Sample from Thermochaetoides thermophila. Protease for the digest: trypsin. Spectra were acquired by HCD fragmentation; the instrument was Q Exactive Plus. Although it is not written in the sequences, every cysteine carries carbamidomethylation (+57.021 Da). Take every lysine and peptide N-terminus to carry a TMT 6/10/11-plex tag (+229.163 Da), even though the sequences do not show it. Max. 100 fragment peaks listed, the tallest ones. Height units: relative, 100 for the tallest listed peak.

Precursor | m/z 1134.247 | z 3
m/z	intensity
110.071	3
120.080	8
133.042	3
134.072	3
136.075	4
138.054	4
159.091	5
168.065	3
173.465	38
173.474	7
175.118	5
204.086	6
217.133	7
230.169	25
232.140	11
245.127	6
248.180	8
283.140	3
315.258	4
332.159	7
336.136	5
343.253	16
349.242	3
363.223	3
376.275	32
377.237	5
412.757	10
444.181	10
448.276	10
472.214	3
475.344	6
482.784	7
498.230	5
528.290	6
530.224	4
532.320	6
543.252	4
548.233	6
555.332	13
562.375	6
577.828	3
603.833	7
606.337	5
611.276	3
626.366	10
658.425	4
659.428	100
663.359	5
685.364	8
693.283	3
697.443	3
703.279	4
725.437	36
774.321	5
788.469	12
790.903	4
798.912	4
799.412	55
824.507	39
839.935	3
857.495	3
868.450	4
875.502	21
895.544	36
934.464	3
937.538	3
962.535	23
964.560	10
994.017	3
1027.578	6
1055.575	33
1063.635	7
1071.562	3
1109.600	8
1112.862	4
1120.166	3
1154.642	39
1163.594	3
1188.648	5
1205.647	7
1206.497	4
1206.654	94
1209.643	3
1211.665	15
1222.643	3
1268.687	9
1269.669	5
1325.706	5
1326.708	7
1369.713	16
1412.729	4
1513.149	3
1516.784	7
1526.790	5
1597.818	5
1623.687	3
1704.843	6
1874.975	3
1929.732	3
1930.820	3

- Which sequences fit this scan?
  1. LPDAVVACVGGGSNAVGMFYPFSSEPSVK: 99%

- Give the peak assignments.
  imm(F) 120.080, imm(C(cam)) 133.042, imm(Y) 136.075, int. PF-CO 217.133, cleaved tag 230.169, int. PF 245.127, a1 315.258, int. PFS 332.159, int. GMF 336.136, b1 343.253, y1 376.275, y2 475.344, int. PFSSE 548.233, b3 555.332, y3 562.375, y9^2 603.833, b4 626.366, y4 659.428, y10^2 685.364, a5 697.443, b5 725.437, y5 788.469, b6 824.507, y6-H2O 857.495, y6 875.502, b7 895.544, y7 962.535, a8 1027.578, b8 1055.575, y8 1109.600, b9 1154.642, y9-H2O 1188.648, y9 1206.654, b10 1211.665, b11 1268.687, b12 1325.706, b12 iso1 1326.708, y10 1369.713, b13 1412.729, y11 1516.784, b14 1526.790, b15 1597.818, y13 1704.843

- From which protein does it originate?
  Tryptophan synthase (CTHT_0000630, G0RYU7, Chaetomium thermophilum), residues 524 to 552.

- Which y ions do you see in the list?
  y1, y2, y3, y4, y5, y6, y7, y8, y9, y10, y11 and y13.

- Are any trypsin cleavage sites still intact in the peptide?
  No.